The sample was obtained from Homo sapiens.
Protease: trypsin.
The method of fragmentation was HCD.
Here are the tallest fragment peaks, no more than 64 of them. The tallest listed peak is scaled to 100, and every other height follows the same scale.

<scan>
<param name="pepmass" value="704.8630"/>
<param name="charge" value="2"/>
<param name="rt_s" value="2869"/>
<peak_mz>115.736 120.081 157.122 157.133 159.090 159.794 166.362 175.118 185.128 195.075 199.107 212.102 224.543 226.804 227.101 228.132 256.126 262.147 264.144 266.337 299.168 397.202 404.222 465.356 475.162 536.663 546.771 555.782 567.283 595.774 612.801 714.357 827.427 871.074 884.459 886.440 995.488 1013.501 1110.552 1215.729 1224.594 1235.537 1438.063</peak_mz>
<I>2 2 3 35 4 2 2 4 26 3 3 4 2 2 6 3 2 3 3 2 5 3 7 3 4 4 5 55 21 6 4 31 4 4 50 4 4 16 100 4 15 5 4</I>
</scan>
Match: AINPEGLFYAASR (99%)
Precursor error: -2.3 ppm
Share of listed intensity explained: 85%
From protein: Minichromosome maintenance domain-containing protein 2 (MCMDC2, Q4G0Z9)
Residues: 521-533
Species: Homo sapiens
Order not shown by the fragments: A1-I2
Peak identities:
m/z 1110.552: y10
m/z 555.782: y10++
m/z 884.459: y8
m/z 157.133: a2
m/z 714.357: y6
m/z 185.128: b2
m/z 567.283: y5
m/z 1013.501: y9
m/z 1224.594: y11
m/z 404.222: y4
m/z 227.101: int PE
m/z 299.168: b3
m/z 546.771: y10-H2O++
m/z 995.488: y9-H2O
m/z 827.427: y7
m/z 612.801: y11++
m/z 212.102: int NP
m/z 175.118: y1
m/z 228.132: int IN
m/z 199.107: int PE-CO
m/z 262.147: y2
m/z 120.081: Imm-F